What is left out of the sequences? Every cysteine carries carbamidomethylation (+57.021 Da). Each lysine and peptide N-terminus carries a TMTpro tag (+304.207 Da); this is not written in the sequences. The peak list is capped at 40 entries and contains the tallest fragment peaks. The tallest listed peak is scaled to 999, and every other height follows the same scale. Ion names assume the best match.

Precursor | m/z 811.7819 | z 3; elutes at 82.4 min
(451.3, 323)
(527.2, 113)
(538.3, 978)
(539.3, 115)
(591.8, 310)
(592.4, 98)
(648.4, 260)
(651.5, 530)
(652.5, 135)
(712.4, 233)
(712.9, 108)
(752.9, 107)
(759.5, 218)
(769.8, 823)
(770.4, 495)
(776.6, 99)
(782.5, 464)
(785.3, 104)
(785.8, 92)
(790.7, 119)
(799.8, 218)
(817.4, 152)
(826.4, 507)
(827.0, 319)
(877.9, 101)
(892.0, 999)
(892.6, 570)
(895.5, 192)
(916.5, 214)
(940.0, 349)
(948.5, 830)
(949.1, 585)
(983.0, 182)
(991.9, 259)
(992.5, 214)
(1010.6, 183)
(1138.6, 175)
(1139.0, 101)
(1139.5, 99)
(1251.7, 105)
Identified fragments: {"451.3": "y1 +K", "538.3": "y2 +S", "651.5": "y3 +I", "782.5": "y4 +M", "895.5": "y5 +L", "1010.6": "y6 +D", "1138.6": "y7 +Q", "1251.7": "y8 +L", "759.5": "y10 2+ +HE", "817.4": "b6", "916.5": "b7 +V", "527.2": "b8 2+ +H", "591.8": "b9 2+ +E", "648.4": "b10 2+ +L", "712.4": "b11 2+ +Q", "769.8": "b12 2+ +D", "826.4": "b13 2+ +L", "892.0": "b14 2+ +M", "948.5": "b15 2+ +I", "991.9": "b16 2+ +S", "983.0": "b16-H2O 2+", "539.3": "y2 M+1", "652.5": "y3 M+1"}
Peptide call: VGGPSDVHELQDLMISK (firm)
Elemental formula: C94[13C]14H179N23[15N]4O33S; Monoisotopic mass: 2432.3230 Da; Mass error: +0.3 ppm; Explained intensity: 69%; Bond coverage: 11 of 16; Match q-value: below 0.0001; Precursor neutral mass: 2432.324 Da; Order not shown by the fragments: V1-D6

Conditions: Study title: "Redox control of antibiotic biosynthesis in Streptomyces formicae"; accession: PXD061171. The sample under study is from Streptomyces formicae. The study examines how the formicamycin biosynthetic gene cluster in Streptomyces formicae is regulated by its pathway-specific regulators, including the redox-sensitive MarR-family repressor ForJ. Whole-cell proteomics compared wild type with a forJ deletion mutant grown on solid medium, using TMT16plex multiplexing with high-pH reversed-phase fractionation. The digest was prepared with trypsin. Spectra from Orbitrap Eclipse, fragmentation method CID. Fragments were measured at unit resolution, so match them within 0.5 m/z.